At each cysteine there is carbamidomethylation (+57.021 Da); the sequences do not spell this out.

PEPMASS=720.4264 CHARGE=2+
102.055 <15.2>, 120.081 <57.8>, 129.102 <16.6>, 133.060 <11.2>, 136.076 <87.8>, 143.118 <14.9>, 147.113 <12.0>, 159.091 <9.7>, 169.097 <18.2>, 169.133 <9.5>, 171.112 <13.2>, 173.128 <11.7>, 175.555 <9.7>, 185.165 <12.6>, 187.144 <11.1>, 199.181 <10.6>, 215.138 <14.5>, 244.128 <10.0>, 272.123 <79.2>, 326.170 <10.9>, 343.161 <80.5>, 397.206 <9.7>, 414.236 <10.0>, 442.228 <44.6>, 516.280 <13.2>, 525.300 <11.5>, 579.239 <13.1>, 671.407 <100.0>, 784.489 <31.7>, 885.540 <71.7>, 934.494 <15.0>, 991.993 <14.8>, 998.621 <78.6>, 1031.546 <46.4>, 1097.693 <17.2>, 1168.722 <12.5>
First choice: DGVAVITLPLGGSIK (confidence 0.99)
Calculated mass: 1438.8395 Da; Explained intensity: 63%; Cleavages seen: 7 of 14; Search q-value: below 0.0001; Source protein: DmX-like protein 2 (Dmxl2, Q8BPN8); Residues: 1210-1224; Species: Mus musculus
Identified fragments: y7 at 671.407, b4 at 343.161, b3 at 272.123, y10 at 998.621, y9 at 885.540, b5 at 442.228, y8 at 784.489, y11 at 1097.693, y1-18 at 129.102, VA-28 internal at 143.118, IT internal at 215.138, VA internal at 171.112, y12 at 1168.722, y1 at 147.113, PLGGSI internal at 525.300, IT-28 internal at 187.144, a3 at 244.128, a5 at 414.236

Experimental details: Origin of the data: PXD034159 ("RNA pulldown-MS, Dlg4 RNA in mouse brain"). Organism: Mus musculus. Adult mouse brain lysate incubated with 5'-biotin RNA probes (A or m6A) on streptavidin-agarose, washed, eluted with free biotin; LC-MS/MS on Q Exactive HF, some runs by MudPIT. The sample: material: brain lysate; extract: RNA pulldown eluate (biotin elution). Proteins were subjected to digestion with trypsin. Spectra were acquired on Q Exactive HF.